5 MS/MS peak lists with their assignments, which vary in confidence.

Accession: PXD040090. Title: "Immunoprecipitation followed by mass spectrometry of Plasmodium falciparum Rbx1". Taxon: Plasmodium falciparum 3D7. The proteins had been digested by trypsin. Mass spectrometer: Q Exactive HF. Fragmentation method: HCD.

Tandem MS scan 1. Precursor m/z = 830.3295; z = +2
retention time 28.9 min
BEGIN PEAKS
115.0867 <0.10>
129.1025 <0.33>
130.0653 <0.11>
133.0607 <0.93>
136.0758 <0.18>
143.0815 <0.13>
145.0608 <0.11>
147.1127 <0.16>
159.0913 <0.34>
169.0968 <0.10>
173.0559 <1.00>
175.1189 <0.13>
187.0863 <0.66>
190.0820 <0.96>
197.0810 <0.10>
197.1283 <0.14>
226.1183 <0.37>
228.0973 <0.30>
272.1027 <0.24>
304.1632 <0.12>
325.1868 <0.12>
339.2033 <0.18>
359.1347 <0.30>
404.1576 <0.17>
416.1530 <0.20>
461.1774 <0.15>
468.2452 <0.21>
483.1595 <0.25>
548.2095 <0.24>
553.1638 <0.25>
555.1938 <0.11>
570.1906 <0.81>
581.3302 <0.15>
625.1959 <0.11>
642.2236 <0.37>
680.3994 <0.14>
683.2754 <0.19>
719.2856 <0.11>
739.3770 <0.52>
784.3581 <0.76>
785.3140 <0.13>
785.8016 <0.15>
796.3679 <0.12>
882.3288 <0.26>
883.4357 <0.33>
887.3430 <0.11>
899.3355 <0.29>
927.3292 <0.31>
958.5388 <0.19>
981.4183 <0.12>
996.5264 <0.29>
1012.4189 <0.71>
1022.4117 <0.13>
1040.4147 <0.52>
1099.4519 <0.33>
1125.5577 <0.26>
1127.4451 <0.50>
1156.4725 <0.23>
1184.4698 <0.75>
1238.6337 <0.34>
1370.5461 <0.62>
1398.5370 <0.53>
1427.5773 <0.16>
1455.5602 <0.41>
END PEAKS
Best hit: no reliable match

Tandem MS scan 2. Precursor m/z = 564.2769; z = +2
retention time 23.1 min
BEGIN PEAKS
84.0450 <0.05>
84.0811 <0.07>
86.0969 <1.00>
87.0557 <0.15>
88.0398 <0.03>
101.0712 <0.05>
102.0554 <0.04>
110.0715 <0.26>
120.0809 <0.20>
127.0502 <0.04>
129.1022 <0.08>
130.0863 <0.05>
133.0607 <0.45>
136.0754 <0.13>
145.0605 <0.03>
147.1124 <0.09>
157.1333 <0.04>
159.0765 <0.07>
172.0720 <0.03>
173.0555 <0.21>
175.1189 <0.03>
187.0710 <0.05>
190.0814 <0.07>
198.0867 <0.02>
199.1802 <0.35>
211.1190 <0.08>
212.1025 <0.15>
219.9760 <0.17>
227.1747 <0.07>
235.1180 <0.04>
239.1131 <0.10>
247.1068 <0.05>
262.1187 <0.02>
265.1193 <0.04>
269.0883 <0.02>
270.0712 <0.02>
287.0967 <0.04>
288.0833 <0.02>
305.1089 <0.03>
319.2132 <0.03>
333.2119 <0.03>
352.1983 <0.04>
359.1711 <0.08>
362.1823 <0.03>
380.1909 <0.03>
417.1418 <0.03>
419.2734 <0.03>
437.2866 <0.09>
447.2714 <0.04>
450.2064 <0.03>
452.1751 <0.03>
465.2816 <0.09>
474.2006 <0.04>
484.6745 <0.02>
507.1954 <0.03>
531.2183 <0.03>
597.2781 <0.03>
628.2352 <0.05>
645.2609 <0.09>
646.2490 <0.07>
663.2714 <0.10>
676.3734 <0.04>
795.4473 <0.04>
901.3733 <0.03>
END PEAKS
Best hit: unknown

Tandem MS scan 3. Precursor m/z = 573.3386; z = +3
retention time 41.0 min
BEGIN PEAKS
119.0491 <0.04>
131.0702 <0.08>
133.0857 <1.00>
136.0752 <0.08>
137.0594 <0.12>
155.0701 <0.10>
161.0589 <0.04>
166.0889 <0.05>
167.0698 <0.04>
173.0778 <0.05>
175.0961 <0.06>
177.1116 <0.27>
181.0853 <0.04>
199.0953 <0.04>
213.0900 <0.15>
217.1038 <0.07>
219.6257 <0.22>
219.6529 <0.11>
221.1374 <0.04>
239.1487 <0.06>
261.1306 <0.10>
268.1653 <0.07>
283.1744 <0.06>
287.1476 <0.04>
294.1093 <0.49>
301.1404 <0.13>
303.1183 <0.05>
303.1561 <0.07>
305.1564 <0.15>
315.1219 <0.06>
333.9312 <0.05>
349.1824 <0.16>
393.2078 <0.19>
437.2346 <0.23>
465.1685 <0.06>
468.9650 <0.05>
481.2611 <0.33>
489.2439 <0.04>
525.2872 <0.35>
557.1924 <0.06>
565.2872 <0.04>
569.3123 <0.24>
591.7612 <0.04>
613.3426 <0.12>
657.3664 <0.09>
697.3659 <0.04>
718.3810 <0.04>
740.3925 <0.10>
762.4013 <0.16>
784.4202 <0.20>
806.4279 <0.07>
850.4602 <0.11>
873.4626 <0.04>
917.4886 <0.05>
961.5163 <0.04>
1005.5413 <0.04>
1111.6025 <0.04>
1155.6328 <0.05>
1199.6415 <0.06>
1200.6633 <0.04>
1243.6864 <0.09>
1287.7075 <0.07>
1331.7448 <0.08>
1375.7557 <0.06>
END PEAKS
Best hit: no confident match

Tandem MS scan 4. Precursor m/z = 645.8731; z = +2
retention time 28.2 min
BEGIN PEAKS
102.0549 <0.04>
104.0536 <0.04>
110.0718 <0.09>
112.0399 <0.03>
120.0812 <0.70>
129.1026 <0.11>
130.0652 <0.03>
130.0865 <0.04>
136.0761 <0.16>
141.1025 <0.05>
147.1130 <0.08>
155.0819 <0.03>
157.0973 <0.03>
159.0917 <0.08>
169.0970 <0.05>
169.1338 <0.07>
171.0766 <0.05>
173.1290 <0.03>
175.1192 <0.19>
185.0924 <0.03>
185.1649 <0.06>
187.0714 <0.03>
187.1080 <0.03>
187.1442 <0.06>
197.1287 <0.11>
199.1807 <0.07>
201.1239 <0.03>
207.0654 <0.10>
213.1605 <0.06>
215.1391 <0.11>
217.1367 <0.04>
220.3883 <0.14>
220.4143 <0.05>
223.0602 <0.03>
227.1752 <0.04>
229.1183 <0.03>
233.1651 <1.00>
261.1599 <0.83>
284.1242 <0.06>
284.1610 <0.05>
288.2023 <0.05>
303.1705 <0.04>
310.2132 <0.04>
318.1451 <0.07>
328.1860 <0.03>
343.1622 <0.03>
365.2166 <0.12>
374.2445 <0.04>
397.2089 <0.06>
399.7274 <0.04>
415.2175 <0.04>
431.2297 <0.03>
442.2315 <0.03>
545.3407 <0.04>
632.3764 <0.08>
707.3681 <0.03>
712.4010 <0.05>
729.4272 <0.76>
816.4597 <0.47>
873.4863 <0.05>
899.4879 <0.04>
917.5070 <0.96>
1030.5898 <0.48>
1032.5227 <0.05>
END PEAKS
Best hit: no reliable match

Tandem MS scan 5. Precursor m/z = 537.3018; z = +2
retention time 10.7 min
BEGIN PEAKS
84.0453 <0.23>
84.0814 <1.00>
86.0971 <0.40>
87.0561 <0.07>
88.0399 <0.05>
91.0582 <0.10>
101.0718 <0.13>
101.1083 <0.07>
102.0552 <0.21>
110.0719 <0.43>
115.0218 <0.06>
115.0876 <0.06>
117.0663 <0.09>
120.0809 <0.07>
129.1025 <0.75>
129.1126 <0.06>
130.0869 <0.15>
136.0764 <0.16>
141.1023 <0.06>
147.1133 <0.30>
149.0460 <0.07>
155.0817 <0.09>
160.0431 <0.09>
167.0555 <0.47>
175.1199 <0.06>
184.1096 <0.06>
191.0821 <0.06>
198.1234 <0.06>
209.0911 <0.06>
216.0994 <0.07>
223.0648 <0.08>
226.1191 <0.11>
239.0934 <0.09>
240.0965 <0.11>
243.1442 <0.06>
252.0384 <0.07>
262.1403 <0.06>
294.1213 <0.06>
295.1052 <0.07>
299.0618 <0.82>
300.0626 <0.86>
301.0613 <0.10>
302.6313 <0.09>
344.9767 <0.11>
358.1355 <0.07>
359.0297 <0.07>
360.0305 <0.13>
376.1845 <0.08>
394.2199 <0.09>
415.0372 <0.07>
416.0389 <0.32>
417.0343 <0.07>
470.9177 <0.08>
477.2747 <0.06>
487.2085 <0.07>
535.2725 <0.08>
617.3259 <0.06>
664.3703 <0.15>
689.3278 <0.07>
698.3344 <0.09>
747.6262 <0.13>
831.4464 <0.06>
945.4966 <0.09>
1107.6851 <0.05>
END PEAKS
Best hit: KNTLLQNDK
Probability: 90%
Fragment ions: Imm-Q-NH3 at 84.0453, Imm-K-NH3 at 84.0814, Imm-L/I at 86.0971, Imm-N at 87.0561, Imm-D at 88.0399, Imm-Q at 101.0718, a1 at 101.1083, y1-H2O at 129.1025, y1-NH3 at 130.0869, y1 at 147.1133, b2-NH3 at 226.1191, b2 at 243.1442, y2 at 262.1403, y3 at 376.1845, y4-NH3 at 487.2085, y5 at 617.3259, y7 at 831.4464, y8 at 945.4966